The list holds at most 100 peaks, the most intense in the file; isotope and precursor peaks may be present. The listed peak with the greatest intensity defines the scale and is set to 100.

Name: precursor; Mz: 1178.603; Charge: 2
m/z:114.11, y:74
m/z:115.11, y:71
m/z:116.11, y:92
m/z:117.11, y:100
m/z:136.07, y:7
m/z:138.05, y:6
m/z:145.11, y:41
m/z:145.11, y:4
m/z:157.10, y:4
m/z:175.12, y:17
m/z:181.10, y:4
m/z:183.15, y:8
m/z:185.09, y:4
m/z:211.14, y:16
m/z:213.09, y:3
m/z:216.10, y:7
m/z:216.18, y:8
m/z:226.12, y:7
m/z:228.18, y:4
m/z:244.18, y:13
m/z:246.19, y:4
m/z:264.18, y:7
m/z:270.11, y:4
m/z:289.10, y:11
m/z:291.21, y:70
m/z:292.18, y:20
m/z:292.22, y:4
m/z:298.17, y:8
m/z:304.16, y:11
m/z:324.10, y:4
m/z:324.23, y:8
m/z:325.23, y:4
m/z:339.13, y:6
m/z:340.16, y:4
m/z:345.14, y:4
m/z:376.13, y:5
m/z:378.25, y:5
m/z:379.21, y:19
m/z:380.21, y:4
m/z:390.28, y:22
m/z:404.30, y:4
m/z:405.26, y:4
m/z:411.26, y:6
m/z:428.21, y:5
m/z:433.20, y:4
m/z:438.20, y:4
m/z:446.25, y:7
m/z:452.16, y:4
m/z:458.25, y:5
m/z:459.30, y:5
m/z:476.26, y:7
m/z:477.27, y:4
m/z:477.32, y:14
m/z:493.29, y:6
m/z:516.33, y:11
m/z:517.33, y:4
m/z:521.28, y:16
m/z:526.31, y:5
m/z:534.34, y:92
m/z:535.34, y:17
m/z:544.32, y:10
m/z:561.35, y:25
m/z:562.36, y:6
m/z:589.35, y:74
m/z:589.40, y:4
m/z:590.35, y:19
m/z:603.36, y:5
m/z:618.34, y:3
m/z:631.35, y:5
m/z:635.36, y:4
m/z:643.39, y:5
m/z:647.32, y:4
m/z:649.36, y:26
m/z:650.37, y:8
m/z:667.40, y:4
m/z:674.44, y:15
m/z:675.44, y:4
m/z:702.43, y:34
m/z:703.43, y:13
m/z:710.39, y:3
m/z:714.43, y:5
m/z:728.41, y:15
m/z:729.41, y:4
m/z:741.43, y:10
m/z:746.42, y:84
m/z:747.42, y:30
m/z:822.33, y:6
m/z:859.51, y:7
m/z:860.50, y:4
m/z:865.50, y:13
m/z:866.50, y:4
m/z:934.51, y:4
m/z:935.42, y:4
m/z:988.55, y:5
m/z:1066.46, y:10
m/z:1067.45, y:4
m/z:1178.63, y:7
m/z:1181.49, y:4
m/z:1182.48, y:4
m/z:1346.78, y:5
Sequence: (itraq4)-FSPLLYC(cam)QSQELPN(deam)GSVK(itraq4)
Conf.: very high
Lower-ranked matches: none
Modifications: an iTRAQ 4-plex tag on the N-terminus, carbamidomethylation on C7, deamidation on N14 and an iTRAQ 4-plex tag on K18 | Calculated mass: 2355.2024 Da | Share of listed intensity explained: 82% | Source protein: Na(+)/H(+) exchange regulatory cofactor NHE-RF3 (Pdzk1, Q9JIL4) | Organism: Mus musculus | Neutral mass: 2355.191 Da
Fragment assignments: tag reporter = 114.11 | tag reporter = 115.11 | tag reporter = 116.11 | tag reporter = 117.11 | Y immonium = 136.07 | whole tag = 145.11 | int. SP-28 = 157.10 | int. PL-28 = 183.15 | int. SP = 185.09 | int. PL = 211.14 | int. PN(deam) = 213.09 | int. QS = 216.10 | a1 = 264.18 | int. PN(deam)G = 270.11 | int. C(cam)Q = 289.10 | y1 = 291.21 | b1 = 292.18 | y1 13C = 292.22 | int. SPL = 298.17 | int. YC(cam) = 324.10 | int. PLL = 324.23 | int. PLL 13C = 325.23 | int. SQE = 345.14 | int. C(cam)QS = 376.13 | b2 = 379.21 | b2 13C = 380.21 | y2 = 390.28 | int. SPLL = 411.26 | int. YC(cam)Q = 452.16 | b3-18 = 458.25 | y3-18 = 459.30 | b3 = 476.26 | y3 = 477.32 | y4-18 = 516.33 | y4-18 13C = 517.33 | y4 = 534.34 | y4 13C = 535.34 | a4 = 561.35 | a4 13C = 562.36 | b4 = 589.35 | b4 13C = 590.35 | y5-18 = 631.35 | int. PLLYC(cam) = 647.32 | y5 = 649.36 | y5 13C = 650.37 | a5 = 674.44 | a5 13C = 675.44 | b5 = 702.43 | b5 13C = 703.43 | y6-18 = 728.41 | y6-18 13C = 729.41 | y6 = 746.42 | y6 13C = 747.42 | y7 = 859.51 | y7 13C = 860.50 | b6 = 865.50 | b6 13C = 866.50 | y8 = 988.55

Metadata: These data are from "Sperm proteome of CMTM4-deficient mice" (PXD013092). The sample comes from Mus musculus. Proteolysis was carried out with trypsin. The spectra were recorded on Q Exactive.